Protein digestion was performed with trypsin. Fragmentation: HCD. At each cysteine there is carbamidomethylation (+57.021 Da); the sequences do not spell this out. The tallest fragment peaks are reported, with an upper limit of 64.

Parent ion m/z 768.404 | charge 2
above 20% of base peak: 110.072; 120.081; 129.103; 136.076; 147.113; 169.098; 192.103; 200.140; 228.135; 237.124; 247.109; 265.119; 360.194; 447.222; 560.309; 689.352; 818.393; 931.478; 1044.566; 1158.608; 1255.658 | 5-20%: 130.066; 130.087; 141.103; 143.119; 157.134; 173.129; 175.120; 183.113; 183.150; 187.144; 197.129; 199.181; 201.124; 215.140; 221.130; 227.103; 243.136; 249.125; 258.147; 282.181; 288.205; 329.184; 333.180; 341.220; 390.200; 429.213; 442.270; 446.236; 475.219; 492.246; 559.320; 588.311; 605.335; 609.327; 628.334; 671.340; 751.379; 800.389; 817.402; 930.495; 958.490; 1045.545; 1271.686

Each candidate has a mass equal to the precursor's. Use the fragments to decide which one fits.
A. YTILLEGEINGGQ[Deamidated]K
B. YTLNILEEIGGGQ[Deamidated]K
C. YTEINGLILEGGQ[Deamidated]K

Chosen: B (YTLNILEEIGGGQ[Deamidated]K). Matched b and y ions per candidate: 6 for A, 14 for B and 5 for C.

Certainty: 0.98
Marked peaks: 931.478 y9, 136.076 imm. Y, 447.222 y5, 818.393 y8, 247.109 b2-H2O, 237.124 a2, 228.135 int. LN, 1158.608 y11, 265.119 b2, 560.309 y6, 129.103 y1-H2O, 689.352 y7, 360.194 b3-H2O, 1044.566 y10, 147.113 y1, 200.140 int. LN-CO, 492.246 b4, 215.140 int. TL, 329.184 int. TLN, 1271.686 y12, 958.490 b8-H2O, 130.087 y1-NH3, 341.220 int. LNI, 187.144 int. TL-CO, 605.335 b5, 475.219 b4-NH3, 390.200 y4, 588.311 b5-NH3, 333.180 y3, 800.389 y8-H2O, 442.270 int. TLNI, 671.340 y7-H2O, 243.136 int. LE, 197.129 int. TL-H2O, 258.147 y2-H2O